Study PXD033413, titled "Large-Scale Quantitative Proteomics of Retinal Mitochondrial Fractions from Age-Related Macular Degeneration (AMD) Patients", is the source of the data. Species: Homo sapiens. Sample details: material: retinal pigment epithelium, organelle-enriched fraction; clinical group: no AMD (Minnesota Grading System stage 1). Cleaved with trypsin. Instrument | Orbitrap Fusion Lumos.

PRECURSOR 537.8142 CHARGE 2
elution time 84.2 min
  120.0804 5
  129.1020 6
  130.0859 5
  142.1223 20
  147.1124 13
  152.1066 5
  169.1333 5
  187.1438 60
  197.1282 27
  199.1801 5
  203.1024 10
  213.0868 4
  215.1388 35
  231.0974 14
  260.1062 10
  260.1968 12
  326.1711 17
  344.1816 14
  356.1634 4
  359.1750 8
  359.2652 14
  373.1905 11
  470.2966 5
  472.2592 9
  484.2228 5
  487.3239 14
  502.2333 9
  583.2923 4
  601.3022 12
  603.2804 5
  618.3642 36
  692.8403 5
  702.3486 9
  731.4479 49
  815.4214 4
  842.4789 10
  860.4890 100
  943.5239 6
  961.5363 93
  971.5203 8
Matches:
1. ITELMQVLK 99%
Modified residues: none; Elemental formula: C48H87N11O14S; Mass error: -1.5 ppm; Backbone bonds with an ion: 8 of 8; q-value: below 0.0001; Protein: ATP-binding cassette sub-family D member 3 (ABCD3, P28288); Residues: 391-399; Residues the ladder does not order: none
Matched peaks: 129.1020 (y1-H2O), 130.0859 (y1-NH3), 147.1124 (y1), 187.1438 (a2), 197.1282 (b2-H2O), 203.1024 (internal TE-CO), 213.0868 (internal TE-H2O), 215.1388 (b2), 231.0974 (internal TE), 260.1062 (internal MQ), 260.1968 (y2), 326.1711 (b3-H2O), 344.1816 (b3), 359.1750 (internal MQV), 359.2652 (y3), 373.1905 (internal LMQ), 470.2966 (y4-NH3), 472.2592 (internal LMQV), 487.3239 (y4), 502.2333 (internal ELMQ), 618.3642 (y5), 731.4479 (y6), 842.4789 (y7-H2O), 860.4890 (y7), 943.5239 (y8-H2O), 961.5363 (y8)